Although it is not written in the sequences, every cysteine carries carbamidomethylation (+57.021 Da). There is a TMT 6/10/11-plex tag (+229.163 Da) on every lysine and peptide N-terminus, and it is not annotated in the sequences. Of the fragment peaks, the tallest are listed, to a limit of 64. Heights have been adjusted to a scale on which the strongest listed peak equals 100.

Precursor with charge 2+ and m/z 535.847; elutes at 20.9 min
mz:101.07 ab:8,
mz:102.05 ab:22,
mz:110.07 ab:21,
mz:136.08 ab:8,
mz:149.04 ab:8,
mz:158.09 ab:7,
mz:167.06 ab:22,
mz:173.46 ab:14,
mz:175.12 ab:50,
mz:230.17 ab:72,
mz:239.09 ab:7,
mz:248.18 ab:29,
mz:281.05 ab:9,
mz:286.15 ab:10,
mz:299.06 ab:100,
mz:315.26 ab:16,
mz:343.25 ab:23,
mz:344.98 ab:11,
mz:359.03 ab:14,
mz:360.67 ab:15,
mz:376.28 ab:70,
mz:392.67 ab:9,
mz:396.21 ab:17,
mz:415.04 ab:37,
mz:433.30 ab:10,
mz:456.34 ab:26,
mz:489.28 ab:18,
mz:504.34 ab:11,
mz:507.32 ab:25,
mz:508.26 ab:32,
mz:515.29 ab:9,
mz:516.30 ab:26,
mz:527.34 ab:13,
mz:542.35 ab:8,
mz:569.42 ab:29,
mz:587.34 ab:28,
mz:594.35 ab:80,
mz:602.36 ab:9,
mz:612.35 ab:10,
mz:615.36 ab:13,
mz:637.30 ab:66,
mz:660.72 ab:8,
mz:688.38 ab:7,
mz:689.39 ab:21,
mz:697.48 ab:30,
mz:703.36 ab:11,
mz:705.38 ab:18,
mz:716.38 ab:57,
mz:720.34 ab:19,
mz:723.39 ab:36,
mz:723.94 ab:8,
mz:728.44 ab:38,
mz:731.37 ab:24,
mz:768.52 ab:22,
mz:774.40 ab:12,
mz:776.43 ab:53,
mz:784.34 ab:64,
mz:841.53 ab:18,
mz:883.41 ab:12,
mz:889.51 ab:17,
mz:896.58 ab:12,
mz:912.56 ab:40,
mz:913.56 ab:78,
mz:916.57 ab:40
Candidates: {"ILIQAQR": "90%", "ILLQAQR": "10%"}
Modified residues: only the fixed ones
Monoisotopic mass: 1069.6811 Da
Explained intensity: 22%
Bond coverage: 6 of 6
Fragment ions (first sequence):
mz:101.07 ab:8 [Imm-Q],
mz:102.05 ab:22 [?],
mz:110.07 ab:21 [?],
mz:136.08 ab:8 [?],
mz:149.04 ab:8 [?],
mz:158.09 ab:7 [y1-NH3],
mz:167.06 ab:22 [?],
mz:173.46 ab:14 [?],
mz:175.12 ab:50 [y1],
mz:230.17 ab:72 [tag ion],
mz:239.09 ab:7 [?],
mz:248.18 ab:29 [?],
mz:281.05 ab:9 [?],
mz:286.15 ab:10 [y2-NH3],
mz:299.06 ab:100 [?],
mz:315.26 ab:16 [a1],
mz:343.25 ab:23 [b1],
mz:344.98 ab:11 [?],
mz:359.03 ab:14 [?],
mz:360.67 ab:15 [?],
mz:376.28 ab:70 [?],
mz:392.67 ab:9 [?],
mz:396.21 ab:17 [?],
mz:415.04 ab:37 [?],
mz:433.30 ab:10 [?],
mz:456.34 ab:26 [b2],
mz:489.28 ab:18 [?],
mz:504.34 ab:11 [?],
mz:507.32 ab:25 [?],
mz:508.26 ab:32 [?],
mz:515.29 ab:9 [?],
mz:516.30 ab:26 [?],
mz:527.34 ab:13 [parent-NH3 2+],
mz:542.35 ab:8 [?],
mz:569.42 ab:29 [b3],
mz:587.34 ab:28 [?],
mz:594.35 ab:80 [?],
mz:602.36 ab:9 [?],
mz:612.35 ab:10 [?],
mz:615.36 ab:13 [y5],
mz:637.30 ab:66 [?],
mz:660.72 ab:8 [?],
mz:688.38 ab:7 [?],
mz:689.39 ab:21 [?],
mz:697.48 ab:30 [b4],
mz:703.36 ab:11 [?],
mz:705.38 ab:18 [?],
mz:716.38 ab:57 [?],
mz:720.34 ab:19 [?],
mz:723.39 ab:36 [?],
mz:723.94 ab:8 [?],
mz:728.44 ab:38 [y6],
mz:731.37 ab:24 [?],
mz:768.52 ab:22 [b5],
mz:774.40 ab:12 [?],
mz:776.43 ab:53 [?],
mz:784.34 ab:64 [?],
mz:841.53 ab:18 [?],
mz:883.41 ab:12 [?],
mz:889.51 ab:17 [?],
mz:896.58 ab:12 [b6],
mz:912.56 ab:40 [?],
mz:913.56 ab:78 [?],
mz:916.57 ab:40 [?]

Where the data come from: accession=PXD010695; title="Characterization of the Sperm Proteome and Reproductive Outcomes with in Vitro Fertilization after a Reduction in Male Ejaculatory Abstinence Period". The biological material was derived from Homo sapiens. Sample details: material: sperm from semen; clinical group: normal. The proteins had been digested by trypsin. The instrument was Orbitrap Fusion, and the fragmentation method was HCD.